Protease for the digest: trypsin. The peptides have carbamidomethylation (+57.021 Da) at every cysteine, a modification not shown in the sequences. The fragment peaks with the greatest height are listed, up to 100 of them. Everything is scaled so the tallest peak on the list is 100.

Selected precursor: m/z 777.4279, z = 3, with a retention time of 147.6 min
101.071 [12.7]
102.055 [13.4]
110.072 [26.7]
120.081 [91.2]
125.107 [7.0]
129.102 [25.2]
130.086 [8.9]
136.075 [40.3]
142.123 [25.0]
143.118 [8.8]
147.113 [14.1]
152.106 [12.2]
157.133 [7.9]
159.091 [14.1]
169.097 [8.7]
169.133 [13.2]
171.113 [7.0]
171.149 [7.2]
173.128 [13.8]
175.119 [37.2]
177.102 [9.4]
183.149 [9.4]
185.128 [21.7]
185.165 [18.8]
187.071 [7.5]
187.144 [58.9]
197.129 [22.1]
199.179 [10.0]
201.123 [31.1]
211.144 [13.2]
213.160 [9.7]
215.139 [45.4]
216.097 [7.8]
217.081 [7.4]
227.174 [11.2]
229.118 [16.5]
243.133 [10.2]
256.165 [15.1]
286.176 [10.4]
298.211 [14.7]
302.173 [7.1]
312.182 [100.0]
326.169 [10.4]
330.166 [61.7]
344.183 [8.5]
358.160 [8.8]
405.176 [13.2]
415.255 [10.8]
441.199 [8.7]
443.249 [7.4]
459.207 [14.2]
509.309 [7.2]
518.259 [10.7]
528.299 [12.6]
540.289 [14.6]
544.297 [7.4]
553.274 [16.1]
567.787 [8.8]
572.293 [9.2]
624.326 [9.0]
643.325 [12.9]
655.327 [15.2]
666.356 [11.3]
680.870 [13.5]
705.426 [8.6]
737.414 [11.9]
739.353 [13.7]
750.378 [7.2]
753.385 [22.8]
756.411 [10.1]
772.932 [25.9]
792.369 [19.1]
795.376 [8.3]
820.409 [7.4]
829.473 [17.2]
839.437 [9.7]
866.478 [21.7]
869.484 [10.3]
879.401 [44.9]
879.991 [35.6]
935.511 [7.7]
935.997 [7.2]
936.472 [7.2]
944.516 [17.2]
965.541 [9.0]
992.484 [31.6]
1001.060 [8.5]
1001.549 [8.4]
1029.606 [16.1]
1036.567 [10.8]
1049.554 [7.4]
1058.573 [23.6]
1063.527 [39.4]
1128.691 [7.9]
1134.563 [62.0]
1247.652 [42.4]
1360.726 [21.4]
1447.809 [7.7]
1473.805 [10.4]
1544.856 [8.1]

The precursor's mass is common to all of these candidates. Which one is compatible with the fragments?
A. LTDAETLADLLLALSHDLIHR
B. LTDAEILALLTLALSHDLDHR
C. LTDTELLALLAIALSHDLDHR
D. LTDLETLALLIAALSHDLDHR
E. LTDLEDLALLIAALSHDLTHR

D, sequence LTDLETLALLIAALSHDLDHR. Tally of matched b and y ions: 7 for A, 15 for B, 21 for C, 26 for D and 11 for E.

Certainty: very high
Identified fragments:
mz,ion
175.119,y1
312.182,y2
540.289,y4
792.369,y6
879.401,y7
992.484,y8
1063.527,y9
1134.563,y10
567.787,y10^2
1247.652,y11
624.326,y11^2
1360.726,y12
680.870,y12^2
1473.805,y13
737.414,y13^2
1544.856,y14
772.932,y14^2
829.473,y15^2
879.991,y16^2
944.516,y17^2
1001.060,y18^2
1058.573,y19^2
215.139,b2
330.166,b3
443.249,b4
572.293,b5
935.511,y17-H2O^2
935.997,y17-NH3^2
197.129,b2-H2O
187.144,a2
302.173,a3
415.255,a4
544.297,a5
157.133,internal LA-CO
173.128,internal LS-CO
185.128,internal LA
199.179,internal LL-CO
201.123,internal LS
217.081,internal TD
227.174,internal LL
229.118,internal DL
243.133,internal LE
256.165,internal IAA
286.176,internal TLA
298.211,internal LAL
326.169,internal LET-H2O
344.183,internal LET
358.160,internal DLE
459.207,internal TDLE
102.055,Imm-E
110.072,Imm-H